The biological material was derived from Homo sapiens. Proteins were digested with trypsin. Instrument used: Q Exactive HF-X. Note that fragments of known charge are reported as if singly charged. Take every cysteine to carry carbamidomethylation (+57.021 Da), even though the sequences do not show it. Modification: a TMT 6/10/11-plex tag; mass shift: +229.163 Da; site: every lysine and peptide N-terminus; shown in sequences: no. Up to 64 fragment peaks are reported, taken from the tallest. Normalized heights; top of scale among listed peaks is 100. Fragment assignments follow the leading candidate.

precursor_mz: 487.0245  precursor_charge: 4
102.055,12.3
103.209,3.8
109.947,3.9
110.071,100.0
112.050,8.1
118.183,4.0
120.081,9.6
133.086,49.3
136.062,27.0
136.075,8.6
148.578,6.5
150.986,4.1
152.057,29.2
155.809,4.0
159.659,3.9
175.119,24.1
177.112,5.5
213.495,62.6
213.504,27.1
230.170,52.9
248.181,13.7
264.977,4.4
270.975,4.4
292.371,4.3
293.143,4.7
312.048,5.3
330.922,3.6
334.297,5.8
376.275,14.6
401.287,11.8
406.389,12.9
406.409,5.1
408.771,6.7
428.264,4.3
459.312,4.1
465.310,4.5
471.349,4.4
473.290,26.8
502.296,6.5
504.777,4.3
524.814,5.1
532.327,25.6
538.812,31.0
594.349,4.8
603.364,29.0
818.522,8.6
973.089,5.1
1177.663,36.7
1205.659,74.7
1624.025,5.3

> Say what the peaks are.
y1 = 175.119, y3 = 401.287, y4 = 532.327, y5 = 603.364, b3(2+) = 408.771, b4(2+) = 473.290, b5(2+) = 538.812, b6 = 1205.659, a6 = 1177.663, imm E = 102.055, imm H = 110.071, cleaved tag = 230.170

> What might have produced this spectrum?
TQKEMEHAMLIR, confident